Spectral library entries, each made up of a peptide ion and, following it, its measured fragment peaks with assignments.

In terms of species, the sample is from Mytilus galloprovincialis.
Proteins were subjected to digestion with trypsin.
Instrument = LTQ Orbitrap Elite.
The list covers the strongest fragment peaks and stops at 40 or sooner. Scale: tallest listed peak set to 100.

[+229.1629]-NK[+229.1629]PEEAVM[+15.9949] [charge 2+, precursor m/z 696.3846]
166.0531 -- 16 "y1"
230.1700 -- 73 "cleaved tag"
253.2417 -- 56
253.2537 -- 47
255.2483 -- 74
255.2606 -- 45
257.2677 -- 70
259.2740 -- 80
316.2183 -- 8 "a1"
344.2128 -- 15 "b1"
351.3117 -- 6
361.2396 -- 8
427.1819 -- 7 "int. PEEA"
445.7574 -- 7
445.7880 -- 41
450.2891 -- 10
543.3448 -- 9
544.3429 -- 19
546.3544 -- 7
673.4743 -- 29 "a2"
700.4536 -- 7
701.4695 -- 24 "b2"
871.4865 -- 6
899.4756 -- 13
927.5563 -- 27
970.5130 -- 10
972.5308 -- 6
1028.6027 -- 50
1040.5935 -- 6
1041.5947 -- 14
1043.6035 -- 8
1056.6091 -- 100 "b5"
1069.5747 -- 7
1099.6371 -- 37
1127.6321 -- 44
1170.6342 -- 16
1172.6399 -- 7
1198.7175 -- 84 "a7"
1226.7175 -- 10 "b7"
1327.7588 -- 18
Conf.: 99%

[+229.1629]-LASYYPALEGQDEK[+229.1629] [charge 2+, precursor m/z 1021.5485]
136.0756 -- 6 "immonium Y"
141.1021 -- 7
169.0972 -- 8
176.1597 -- 6
188.1598 -- 6
230.1704 -- 100 "cleaved tag"
253.2416 -- 48
253.2542 -- 41
255.2484 -- 55
255.2612 -- 47
257.2551 -- 65
259.2619 -- 49
259.2745 -- 49
315.2595 -- 20 "a1"
343.2543 -- 33 "b1"
376.2762 -- 13 "y1"
386.2948 -- 6 "a2"
414.2912 -- 26 "b2"
473.3279 -- 9 "a3"
483.3115 -- 11 "b3-H2O"
501.3234 -- 49 "b3"
505.3179 -- 22 "y2"
620.3467 -- 6 "y3"
636.3925 -- 29 "a4"
664.3862 -- 40 "b4"
799.4543 -- 12 "a5"
805.4224 -- 19 "y5"
827.4515 -- 17 "b5"
934.4623 -- 5 "y6"
1050.1472 -- 5
1057.1978 -- 5
1114.7095 -- 6
1215.6403 -- 28 "y9"
1225.9213 -- 5
1413.1049 -- 6
1420.8044 -- 5
1445.5200 -- 5
1529.4504 -- 5
1687.3306 -- 5
1710.7996 -- 8
Conf.: 99%

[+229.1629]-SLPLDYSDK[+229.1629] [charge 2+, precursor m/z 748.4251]
136.0757 -- 4 "immonium Y"
173.1495 -- 4
183.1490 -- 11
186.1535 -- 6
188.1599 -- 12
211.1443 -- 5
229.1666 -- 5
230.1703 -- 100 "cleaved tag"
253.2414 -- 60
253.2540 -- 42
255.2487 -- 61
255.2610 -- 69
257.2674 -- 74
259.2618 -- 78
259.2744 -- 75
287.1915 -- 4
289.2072 -- 31 "a1"
299.1912 -- 6
317.2023 -- 92 "b1"
326.1710 -- 17 "int. PLD"
351.3115 -- 8
376.2763 -- 39 "y1"
402.2916 -- 35 "a2"
412.2760 -- 4 "b2-H2O"
430.2863 -- 40 "b2"
461.2383 -- 4
491.3016 -- 9 "y2"
527.3377 -- 5 "b3"
578.3350 -- 16 "y3"
612.4269 -- 4
741.3984 -- 27 "y4"
755.4503 -- 25 "b5"
856.4247 -- 14 "y5"
969.4988 -- 6
1048.5377 -- 5
1066.5607 -- 30 "y7"
1179.6366 -- 4 "y8"
1337.7227 -- 7
1338.6985 -- 8
1341.7087 -- 4
Conf.: 99%

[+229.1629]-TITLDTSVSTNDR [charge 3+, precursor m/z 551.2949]
110.0714 -- 13
120.0807 -- 13
136.0757 -- 16
141.1023 -- 11
158.0923 -- 12 "y1-NH3"
159.1133 -- 9
175.1192 -- 37 "y1"
229.1184 -- 8 "int. LD"
230.1701 -- 69 "cleaved tag"
251.2475 -- 51
253.2414 -- 50
253.2543 -- 40
255.2611 -- 50
257.2551 -- 47
257.2676 -- 45
259.2620 -- 54
261.2686 -- 49
273.1202 -- 8 "y2-NH3"
287.1920 -- 31
303.2236 -- 9 "a1"
331.2183 -- 36 "b1"
358.2653 -- 30
376.2765 -- 12
386.2601 -- 24
387.1625 -- 13 "y3-NH3"
404.2697 -- 19
416.3061 -- 12 "a2"
444.3025 -- 52 "b2"
487.2262 -- 8 "y4-H2O"
517.3539 -- 11 "a3"
527.3398 -- 18 "b3-H2O"
545.3497 -- 100 "b3"
556.2482 -- 12
574.2583 -- 9 "y5-H2O"
592.2688 -- 78 "y5"
658.4347 -- 22 "b4"
691.3356 -- 16 "y6"
773.4611 -- 45 "b5"
778.3687 -- 14 "y7"
943.5227 -- 15 "b7-H2O"
Conf.: 99%

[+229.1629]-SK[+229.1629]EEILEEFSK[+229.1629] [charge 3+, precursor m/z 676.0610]
110.0712 -- 4
120.0805 -- 9 "immonium F"
136.0756 -- 5
175.1194 -- 6
188.1597 -- 8
230.1702 -- 72 "cleaved tag"
251.2478 -- 92
253.2423 -- 66
253.2541 -- 76
255.2481 -- 68
257.2550 -- 100
257.2681 -- 63
259.0932 -- 4
259.2619 -- 83
259.2745 -- 79
261.2685 -- 89
376.2761 -- 23 "y1"
433.2979 -- 4
463.3085 -- 17 "y2"
509.3218 -- 8
523.3201 -- 7 "b5²⁺"
610.3770 -- 15 "y3"
633.2891 -- 4
644.3826 -- 7 "b7²⁺"
739.4204 -- 22 "y4"
750.4293 -- 5
774.4139 -- 8
778.4271 -- 7
803.5019 -- 6 "b3"
850.4444 -- 5 "y5-H2O"
868.4620 -- 24 "y5"
904.5503 -- 18 "a4"
932.5446 -- 48 "b4"
935.0214 -- 6
981.5444 -- 10 "y6"
1017.6309 -- 5 "a5"
1045.6255 -- 7 "b5"
1287.7467 -- 7 "b7"
1710.9036 -- 9
1712.8987 -- 7
Conf.: 99%